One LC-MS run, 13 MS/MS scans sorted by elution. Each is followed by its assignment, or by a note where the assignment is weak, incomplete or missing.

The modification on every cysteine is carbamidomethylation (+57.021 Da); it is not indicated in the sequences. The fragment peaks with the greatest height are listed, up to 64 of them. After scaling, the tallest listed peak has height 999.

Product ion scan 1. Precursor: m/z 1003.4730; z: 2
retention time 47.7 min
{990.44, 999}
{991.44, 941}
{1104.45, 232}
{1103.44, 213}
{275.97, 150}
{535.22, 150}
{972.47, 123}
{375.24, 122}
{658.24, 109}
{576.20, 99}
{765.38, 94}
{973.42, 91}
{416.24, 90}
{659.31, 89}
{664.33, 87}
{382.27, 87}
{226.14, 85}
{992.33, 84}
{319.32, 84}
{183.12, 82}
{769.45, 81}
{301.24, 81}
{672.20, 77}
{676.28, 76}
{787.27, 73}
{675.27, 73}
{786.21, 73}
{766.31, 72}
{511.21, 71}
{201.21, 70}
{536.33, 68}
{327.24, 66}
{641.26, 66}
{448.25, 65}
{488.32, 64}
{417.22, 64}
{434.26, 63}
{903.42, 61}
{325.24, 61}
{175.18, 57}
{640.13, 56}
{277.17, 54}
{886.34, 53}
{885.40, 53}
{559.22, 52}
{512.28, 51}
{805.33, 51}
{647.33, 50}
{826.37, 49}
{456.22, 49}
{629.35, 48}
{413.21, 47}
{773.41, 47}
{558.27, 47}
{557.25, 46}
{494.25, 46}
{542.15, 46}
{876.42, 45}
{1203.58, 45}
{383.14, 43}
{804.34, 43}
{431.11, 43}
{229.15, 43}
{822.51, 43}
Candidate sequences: {"EVNGEM[Oxidation]QVIPQTETDTAK": 0.99}
Formula: C82H136N22O34S; Cleavages seen: 10 of 17; Protein: Uncharacterized protein (SPN3US_0039, G5DED2); Taxon: Salmonella phage; Measured neutral mass: 2004.931 Da
Matched peaks: 319.32: y3 | 434.26: y4 | 535.22: y5 | 664.33: y6 | 765.38: y7 | 990.44: y9 | 1103.44: y10 | 229.15: b2 | 676.28: b6 | 804.34: b7 | 903.42: b8 | 301.24: y3-18 | 416.24: y4-18 | 647.33: y6-17 | 876.42: y8-17 | 972.47: y9-18 | 325.24: b3-18 | 382.27: b4-18 | 511.21: b5-18 | 658.24: b6-18 | 787.27: b7-17 | 885.40: b8-18 | 886.34: b8-17 | 536.33: y5 13C

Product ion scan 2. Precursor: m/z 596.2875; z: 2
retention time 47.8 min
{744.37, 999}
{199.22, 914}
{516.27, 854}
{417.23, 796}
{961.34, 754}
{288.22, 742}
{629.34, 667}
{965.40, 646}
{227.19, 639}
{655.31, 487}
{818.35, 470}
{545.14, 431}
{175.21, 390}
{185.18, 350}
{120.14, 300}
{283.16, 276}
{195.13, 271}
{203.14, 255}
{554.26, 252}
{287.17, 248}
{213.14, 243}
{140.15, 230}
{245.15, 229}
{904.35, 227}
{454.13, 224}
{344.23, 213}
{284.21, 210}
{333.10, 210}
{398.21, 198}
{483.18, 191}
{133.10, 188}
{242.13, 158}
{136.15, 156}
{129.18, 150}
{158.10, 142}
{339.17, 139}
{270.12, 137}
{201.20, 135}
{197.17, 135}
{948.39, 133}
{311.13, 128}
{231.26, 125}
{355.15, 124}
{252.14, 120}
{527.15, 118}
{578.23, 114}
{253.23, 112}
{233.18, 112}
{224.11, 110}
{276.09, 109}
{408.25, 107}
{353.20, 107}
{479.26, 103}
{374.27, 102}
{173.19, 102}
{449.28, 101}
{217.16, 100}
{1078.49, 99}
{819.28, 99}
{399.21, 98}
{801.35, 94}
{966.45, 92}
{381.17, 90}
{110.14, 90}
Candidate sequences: {"ETGCDLVEIR": 0.99}
Formula: C48H82N14O19S; Cleavages seen: 7 of 9; Measured neutral mass: 1190.560 Da
Matched peaks: 175.21: y1 | 288.22: y2 | 417.23: y3 | 516.27: y4 | 629.34: y5 | 744.37: y6 | 961.34: y8 | 158.10: y1-17 | 213.14: b2-18 | 545.14: b5-18 | 203.14: a2 | 270.12: b3-18 or y2-18 | 904.35: b8 or y7

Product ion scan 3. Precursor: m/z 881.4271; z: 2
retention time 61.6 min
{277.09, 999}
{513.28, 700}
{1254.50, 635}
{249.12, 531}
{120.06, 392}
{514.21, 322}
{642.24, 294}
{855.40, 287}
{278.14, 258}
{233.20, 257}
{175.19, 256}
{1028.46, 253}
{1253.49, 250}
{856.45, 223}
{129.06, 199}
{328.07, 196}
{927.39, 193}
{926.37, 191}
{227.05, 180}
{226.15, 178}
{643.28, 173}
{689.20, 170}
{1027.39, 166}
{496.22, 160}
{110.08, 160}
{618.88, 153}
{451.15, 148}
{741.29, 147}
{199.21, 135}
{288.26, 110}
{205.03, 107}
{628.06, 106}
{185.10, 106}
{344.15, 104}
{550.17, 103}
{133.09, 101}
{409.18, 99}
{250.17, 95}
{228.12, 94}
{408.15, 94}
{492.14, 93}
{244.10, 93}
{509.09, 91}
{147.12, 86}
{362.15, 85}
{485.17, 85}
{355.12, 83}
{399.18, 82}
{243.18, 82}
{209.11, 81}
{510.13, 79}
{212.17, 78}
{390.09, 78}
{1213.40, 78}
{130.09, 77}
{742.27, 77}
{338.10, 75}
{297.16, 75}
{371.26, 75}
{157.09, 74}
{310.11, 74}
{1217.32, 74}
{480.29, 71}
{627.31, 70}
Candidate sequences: {"FEMTPETANVEPQIR": 0.99}
Formula: C76H120N20O26S; Cleavages seen: 11 of 14; Protein: Uncharacterized protein (SPN3US_0057, G5DEF0); Taxon: Salmonella phage; Measured neutral mass: 1760.840 Da
Matched peaks: 175.19: y1 | 288.26: y2 | 513.28: y4 | 642.24: y5 | 741.29: y6 | 855.40: y7 | 926.37: y8 | 1027.39: y9 | 1253.49: y11 | 627.31: y11^2+ | 277.09: b2 | 408.15: b3 | 509.09: b4 | 157.09: y1-18 | 399.18: y3-17 | 496.22: y4-17 | 390.09: b3-18 | 249.12: a2 | 514.21: y4 13C | 742.27: y6 13C

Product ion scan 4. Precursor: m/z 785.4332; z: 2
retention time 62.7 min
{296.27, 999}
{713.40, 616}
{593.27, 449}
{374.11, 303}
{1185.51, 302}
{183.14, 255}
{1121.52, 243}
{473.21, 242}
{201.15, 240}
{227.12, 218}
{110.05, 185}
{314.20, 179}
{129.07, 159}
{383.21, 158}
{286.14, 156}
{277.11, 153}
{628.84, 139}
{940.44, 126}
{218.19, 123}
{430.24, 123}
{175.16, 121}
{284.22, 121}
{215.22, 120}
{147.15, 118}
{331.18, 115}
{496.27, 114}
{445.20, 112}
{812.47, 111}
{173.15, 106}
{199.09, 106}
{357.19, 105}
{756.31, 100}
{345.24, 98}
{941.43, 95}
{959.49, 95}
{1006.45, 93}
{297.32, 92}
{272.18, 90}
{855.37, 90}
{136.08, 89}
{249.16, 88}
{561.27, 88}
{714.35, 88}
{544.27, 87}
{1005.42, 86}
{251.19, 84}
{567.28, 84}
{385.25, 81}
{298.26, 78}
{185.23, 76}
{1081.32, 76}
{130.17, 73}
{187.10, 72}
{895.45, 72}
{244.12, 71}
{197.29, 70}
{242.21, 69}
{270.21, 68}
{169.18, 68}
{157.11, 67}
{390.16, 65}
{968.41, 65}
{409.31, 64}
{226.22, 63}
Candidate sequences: {"VTLAPEM[Oxidation]VPADVIAK": 0.99}
Formula: C70H120N16O22S; Cleavages seen: 10 of 14; Measured neutral mass: 1568.852 Da
Matched peaks: 147.15: y1 | 218.19: y2 | 331.18: y3 | 430.24: y4 | 713.40: y7 | 812.47: y8 | 959.49: y9 | 1185.51: y11 | 628.84: y12^2+ | 201.15: b2 | 314.20: b3 | 385.25: b4 | 129.07: y1-18 | 183.14: b2-18 | 296.27: b3-18 | 173.15: a2 | 286.14: a3 | 357.19: y7^2+ or a4 | 593.27: y11^2+ or b6-18 | 714.35: y7 13C

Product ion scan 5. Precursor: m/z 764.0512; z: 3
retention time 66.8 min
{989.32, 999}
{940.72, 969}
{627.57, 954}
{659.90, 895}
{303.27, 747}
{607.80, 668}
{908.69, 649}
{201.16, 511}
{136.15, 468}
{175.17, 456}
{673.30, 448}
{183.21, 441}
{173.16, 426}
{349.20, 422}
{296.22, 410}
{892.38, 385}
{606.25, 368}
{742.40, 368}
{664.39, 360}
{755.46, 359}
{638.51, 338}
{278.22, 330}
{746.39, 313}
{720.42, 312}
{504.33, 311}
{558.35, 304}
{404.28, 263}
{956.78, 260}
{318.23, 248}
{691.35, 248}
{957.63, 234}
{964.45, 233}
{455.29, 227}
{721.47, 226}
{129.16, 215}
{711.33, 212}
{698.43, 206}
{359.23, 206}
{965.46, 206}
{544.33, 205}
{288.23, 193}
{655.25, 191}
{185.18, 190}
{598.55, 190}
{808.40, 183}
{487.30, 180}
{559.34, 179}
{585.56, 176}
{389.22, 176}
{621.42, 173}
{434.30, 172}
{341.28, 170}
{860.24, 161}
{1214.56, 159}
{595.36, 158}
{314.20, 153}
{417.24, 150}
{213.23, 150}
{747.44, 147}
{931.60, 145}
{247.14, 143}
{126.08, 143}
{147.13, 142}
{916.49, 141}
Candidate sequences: {"VTLPPPDTSAAASQM[Oxidation]ELFDKR": 0.99}
Formula: C99H160N26O34S; Cleavages seen: 9 of 20; Protein: Putative virion structural protein 8 (SPN3US_0081, G5DEH4); Taxon: Salmonella phage; Measured neutral mass: 2289.132 Da
Matched peaks: 175.17: y1 | 303.27: y2 | 404.28: y6^2+ | 585.56: y9^2+ | 892.38: y16^2+ | 940.72: y17^2+ | 627.57: y17^3+ | 989.32: y18^2+ | 201.16: b2 | 314.20: b3 | 720.42: b7 | 742.40: b15^2+ | 931.60: y17-18^2+ | 296.22: b3-18 | 173.16: a2 | 659.90: y18^3+ or b14-18^2+

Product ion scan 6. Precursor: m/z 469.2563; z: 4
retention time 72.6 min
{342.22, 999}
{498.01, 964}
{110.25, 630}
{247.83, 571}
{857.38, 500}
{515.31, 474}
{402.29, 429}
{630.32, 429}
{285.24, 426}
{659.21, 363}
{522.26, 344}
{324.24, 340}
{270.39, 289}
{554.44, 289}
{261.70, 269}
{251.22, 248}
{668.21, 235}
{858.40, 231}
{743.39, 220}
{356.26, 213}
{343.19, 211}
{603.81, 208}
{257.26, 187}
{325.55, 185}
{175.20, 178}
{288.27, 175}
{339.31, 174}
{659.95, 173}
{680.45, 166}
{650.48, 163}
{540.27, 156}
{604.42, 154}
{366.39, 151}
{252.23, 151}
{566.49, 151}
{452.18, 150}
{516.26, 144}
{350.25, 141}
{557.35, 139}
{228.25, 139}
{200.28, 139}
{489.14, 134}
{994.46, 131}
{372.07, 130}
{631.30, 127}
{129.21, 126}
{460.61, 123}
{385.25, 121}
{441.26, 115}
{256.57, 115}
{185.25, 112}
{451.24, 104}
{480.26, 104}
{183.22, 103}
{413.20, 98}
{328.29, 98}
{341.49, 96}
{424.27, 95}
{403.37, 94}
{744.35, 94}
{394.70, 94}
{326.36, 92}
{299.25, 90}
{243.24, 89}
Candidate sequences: {"HFGPTQVLHNIDLNIR": 0.99}
Formula: C84H132N26O23; Cleavages seen: 13 of 15; Measured neutral mass: 1872.996 Da
Matched peaks: 175.20: y1 | 288.27: y2 | 402.29: y3 | 515.31: y4 | 630.32: y5 | 743.39: y6 | 857.38: y7 | 994.46: y8 | 498.01: y8^2+ | 554.44: y9^2+ | 603.81: y10^2+ | 285.24: b2 | 342.22: b3 | 540.27: b5 | 566.49: b10^2+ | 680.45: b12^2+ | 522.26: b5-18 | 668.21: b6 or y11^2+ | 110.25: imm. H | 403.37: y3 13C | 516.26: y4 13C | 631.30: y5 13C | 744.35: y6 13C | 858.40: y7 13C

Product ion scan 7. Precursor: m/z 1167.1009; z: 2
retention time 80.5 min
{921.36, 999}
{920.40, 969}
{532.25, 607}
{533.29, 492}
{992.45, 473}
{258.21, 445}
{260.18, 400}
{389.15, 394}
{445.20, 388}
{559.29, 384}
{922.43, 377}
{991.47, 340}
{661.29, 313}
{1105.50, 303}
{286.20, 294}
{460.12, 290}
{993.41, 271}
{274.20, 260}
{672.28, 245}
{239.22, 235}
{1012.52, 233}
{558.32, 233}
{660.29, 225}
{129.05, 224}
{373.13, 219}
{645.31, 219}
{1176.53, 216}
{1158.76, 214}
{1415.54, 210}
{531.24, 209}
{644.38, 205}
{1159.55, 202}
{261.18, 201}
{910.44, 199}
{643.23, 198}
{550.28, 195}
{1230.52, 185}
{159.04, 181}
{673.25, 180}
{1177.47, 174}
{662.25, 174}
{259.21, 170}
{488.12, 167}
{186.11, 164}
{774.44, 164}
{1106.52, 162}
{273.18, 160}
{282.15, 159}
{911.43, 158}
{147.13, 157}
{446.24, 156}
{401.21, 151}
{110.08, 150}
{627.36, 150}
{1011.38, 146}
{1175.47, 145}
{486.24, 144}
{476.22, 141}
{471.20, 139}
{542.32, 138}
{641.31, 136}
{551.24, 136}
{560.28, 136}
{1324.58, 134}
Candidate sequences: {"WVSDAITHTFALAPYQSGQIK": 0.99}
Formula: C108H161N27O31; Cleavages seen: 15 of 20; Protein: Uncharacterized protein (SPN3US_0257, G5DF00); Taxon: Salmonella phage; Measured neutral mass: 2332.187 Da
Matched peaks: 147.13: y1 | 260.18: y2 | 445.20: y4 | 532.25: y5 | 660.29: y6 | 920.40: y8 | 991.47: y9 | 1175.47: y11 | 286.20: b2 | 373.13: b3 | 488.12: b4 | 559.29: b5 | 672.28: b6 | 910.44: b8 | 1011.38: b9 | 129.05: y1-18 | 643.23: y6-17 | 1324.58: b12-18 | 258.21: a2 | 460.12: a4 | 531.24: a5 | 644.38: a6 | 110.08: imm. H | 446.24: y4 13C | 560.28: b5 13C

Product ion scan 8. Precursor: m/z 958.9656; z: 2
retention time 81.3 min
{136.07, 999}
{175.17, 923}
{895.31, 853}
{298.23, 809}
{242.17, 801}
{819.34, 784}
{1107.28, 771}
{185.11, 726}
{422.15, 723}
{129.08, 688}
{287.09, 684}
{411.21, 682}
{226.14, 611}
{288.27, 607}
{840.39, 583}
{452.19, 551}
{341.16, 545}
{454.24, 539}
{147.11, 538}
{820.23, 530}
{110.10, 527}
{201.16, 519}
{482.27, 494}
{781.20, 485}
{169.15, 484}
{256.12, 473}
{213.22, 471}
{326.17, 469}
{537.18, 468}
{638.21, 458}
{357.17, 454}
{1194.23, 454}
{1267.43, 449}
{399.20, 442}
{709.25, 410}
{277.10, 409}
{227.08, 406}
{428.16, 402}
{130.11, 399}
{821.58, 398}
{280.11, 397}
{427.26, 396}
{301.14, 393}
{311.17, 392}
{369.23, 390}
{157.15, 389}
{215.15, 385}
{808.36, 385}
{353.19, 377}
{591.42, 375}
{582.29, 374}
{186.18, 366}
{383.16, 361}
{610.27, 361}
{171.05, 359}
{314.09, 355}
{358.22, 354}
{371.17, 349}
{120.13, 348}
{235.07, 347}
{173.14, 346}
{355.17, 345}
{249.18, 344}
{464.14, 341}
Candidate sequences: {"GNDYSILNTVSDNLTYK": 0.90}
Formula: C83H129N21O31; Cleavages seen: 7 of 16; Measured neutral mass: 1915.917 Da
Matched peaks: 147.11: y1 | 411.21: y3 | 638.21: y5 | 840.39: y7 | 1267.43: y11 | 287.09: b3 | 537.18: b5 | 129.08: y1-18 | 136.07: imm. Y

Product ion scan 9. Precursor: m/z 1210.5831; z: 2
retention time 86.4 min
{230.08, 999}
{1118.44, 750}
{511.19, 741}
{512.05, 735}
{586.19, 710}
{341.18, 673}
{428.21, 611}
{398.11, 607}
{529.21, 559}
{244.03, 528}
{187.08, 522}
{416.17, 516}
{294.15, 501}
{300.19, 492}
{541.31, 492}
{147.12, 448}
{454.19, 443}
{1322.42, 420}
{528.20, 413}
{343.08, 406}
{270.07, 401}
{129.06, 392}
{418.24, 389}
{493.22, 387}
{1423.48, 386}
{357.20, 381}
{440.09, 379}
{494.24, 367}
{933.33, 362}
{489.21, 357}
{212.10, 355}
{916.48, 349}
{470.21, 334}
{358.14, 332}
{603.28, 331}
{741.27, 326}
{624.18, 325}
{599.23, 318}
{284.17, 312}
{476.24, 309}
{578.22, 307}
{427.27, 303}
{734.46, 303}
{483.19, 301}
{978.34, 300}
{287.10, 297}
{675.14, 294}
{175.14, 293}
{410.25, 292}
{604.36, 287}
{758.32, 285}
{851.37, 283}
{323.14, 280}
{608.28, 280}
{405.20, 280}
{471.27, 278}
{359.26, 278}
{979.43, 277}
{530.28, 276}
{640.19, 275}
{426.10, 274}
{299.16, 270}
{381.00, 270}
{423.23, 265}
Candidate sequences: {"ETQSTLDQLNAQIDEMNASIAK": 0.90}
Formula: C99H166N28O40S; Cleavages seen: 6 of 21; Measured neutral mass: 2419.152 Da
Matched peaks: 147.12: y1 | 418.24: y4 | 489.21: y5 | 603.28: y6 | 734.46: y7 | 978.34: y9 | 129.06: y1-18 | 341.18: b3-18 | 428.21: b4-18 | 529.21: b5-18 | 758.32: b7-17

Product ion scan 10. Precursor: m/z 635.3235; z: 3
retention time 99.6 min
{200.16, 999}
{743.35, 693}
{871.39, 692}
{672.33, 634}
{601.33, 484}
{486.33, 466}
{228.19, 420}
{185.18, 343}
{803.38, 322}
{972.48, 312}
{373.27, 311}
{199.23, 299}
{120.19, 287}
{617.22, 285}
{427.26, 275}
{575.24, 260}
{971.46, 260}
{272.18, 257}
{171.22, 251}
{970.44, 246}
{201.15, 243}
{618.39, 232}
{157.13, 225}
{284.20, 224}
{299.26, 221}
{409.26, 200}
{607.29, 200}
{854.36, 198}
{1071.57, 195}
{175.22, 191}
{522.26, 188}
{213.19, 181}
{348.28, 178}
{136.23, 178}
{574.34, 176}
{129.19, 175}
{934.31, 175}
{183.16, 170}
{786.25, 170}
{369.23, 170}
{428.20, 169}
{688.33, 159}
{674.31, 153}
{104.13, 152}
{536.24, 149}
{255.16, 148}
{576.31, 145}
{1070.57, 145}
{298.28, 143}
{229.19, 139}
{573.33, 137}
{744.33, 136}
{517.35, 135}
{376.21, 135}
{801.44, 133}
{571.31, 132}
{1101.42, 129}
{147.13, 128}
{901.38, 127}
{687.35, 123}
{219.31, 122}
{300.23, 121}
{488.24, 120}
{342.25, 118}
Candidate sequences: {"NIAEFVEMVQAADITPR": 0.99}
Formula: C83H134N22O27S; Cleavages seen: 14 of 16; Protein: Uncharacterized protein (SPN3US_0257, G5DF00); Taxon: Salmonella phage; Measured neutral mass: 1902.949 Da
Matched peaks: 175.22: y1 | 272.18: y2 | 373.27: y3 | 486.33: y4 | 601.33: y5 | 672.33: y6 | 743.35: y7 | 871.39: y8 | 970.44: y9 | 1101.42: y10 | 228.19: b2 | 299.26: b3 | 575.24: b5 | 674.31: b6 | 517.35: b9^2+ | 157.13: y1-18 | 255.16: y2-17 | 200.16: a2 | 803.38: b7 or y14^2+ | 104.13: imm. M | 120.19: imm. F | 744.33: y7 13C

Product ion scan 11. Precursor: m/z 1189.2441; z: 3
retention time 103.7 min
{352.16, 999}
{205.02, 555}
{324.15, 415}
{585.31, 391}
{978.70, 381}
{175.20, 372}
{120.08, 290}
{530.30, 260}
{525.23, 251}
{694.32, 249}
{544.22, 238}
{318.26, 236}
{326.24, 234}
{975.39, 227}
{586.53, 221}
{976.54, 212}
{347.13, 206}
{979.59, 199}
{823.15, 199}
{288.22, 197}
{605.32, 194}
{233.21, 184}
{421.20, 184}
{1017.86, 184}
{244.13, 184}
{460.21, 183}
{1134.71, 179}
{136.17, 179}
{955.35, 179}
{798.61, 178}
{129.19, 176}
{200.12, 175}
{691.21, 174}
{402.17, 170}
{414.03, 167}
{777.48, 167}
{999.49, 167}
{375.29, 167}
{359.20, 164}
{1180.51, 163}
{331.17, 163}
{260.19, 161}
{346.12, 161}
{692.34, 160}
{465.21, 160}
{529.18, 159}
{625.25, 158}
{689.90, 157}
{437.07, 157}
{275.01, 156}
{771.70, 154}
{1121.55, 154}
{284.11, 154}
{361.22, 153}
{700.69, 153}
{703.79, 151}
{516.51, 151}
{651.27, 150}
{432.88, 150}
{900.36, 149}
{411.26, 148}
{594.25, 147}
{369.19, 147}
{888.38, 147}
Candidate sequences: {"M[Oxidation]GFIEDVETIM[Oxidation]AQIPEGHQTALFSATMPEAIR": 0.90}
Formula: C155H245N39O51S3; Cleavages seen: 12 of 31; Measured neutral mass: 3564.710 Da
Matched peaks: 175.20: y1 | 288.22: y2 | 359.20: y3 | 585.31: y5 | 888.38: y8 | 975.39: y9 | 978.70: y18^2+ | 1134.71: y21^2+ | 205.02: b2 | 352.16: b3 | 465.21: b4 | 594.25: b5 | 324.15: a3 | 1121.55: b20-18^2+ or y30^3+ | 120.08: imm. F

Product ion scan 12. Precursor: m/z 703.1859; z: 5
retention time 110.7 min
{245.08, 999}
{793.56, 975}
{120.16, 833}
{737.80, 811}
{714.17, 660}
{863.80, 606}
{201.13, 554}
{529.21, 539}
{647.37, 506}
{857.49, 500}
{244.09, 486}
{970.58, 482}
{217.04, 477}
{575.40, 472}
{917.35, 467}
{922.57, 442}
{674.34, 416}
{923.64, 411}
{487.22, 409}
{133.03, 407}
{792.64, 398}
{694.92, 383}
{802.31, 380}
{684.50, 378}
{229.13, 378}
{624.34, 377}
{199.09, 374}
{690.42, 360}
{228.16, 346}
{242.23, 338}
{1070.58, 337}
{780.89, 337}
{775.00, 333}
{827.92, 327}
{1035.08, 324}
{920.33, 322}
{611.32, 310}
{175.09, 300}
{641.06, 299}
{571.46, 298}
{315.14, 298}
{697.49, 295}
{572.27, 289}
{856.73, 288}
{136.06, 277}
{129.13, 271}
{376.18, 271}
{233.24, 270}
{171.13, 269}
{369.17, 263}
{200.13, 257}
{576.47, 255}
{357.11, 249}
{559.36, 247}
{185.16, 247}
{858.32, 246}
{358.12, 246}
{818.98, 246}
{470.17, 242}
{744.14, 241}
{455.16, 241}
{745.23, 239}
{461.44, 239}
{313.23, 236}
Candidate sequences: {"KVAAQIPNGSTLFIDIGTTPEAVAHALLGHSNLR": 0.90}
Formula: C156H255N45O47; Cleavages seen: 6 of 33; Measured neutral mass: 3510.893 Da
Matched peaks: 175.09: y1 | 559.36: y10^2+ | 922.57: y18^2+ | 228.16: b2 | 611.32: b6 | 863.80: b17^2+ | 120.16: imm. F

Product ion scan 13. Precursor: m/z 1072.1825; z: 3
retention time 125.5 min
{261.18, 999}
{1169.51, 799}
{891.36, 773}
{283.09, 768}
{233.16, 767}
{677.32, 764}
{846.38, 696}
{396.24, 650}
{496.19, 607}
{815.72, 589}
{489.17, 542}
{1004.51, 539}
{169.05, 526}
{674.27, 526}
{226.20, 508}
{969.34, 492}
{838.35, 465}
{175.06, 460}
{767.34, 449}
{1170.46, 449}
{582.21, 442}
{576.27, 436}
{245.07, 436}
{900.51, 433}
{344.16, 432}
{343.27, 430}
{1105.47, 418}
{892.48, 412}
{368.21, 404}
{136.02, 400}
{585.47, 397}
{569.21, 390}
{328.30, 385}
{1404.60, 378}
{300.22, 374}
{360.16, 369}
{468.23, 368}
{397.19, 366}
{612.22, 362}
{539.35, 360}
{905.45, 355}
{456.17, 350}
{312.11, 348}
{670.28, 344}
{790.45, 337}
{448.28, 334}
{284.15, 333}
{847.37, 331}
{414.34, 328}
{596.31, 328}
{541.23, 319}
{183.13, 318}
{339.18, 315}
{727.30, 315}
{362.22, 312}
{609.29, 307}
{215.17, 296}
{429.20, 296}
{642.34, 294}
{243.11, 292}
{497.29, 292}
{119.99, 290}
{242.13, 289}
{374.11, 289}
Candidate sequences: {"GGEDGTLQGMLELLGLPYTGSGVMASALSM[Oxidation]DK": 0.60}
Measured neutral mass: 3213.526 Da
Matched peaks: 496.19: y4 | 609.29: y5 | 767.34: y7 | 838.35: y8 | 969.34: y9 | 815.72: y16^2+ | 612.22: b7-18 | 642.34: b13-18^2+ | 136.02: imm. Y

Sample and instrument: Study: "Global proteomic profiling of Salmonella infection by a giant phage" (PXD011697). The material is from Salmonella phage SPN3US. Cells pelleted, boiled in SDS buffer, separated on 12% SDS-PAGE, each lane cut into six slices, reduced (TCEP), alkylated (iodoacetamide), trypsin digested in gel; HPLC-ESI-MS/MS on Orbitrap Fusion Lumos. The sample: material: cells; medium: M9CA medium with glucose. Proteins were subjected to digestion with trypsin. Run on Orbitrap Fusion Lumos. Low-resolution MS/MS; allow 0.5 m/z on fragment masses.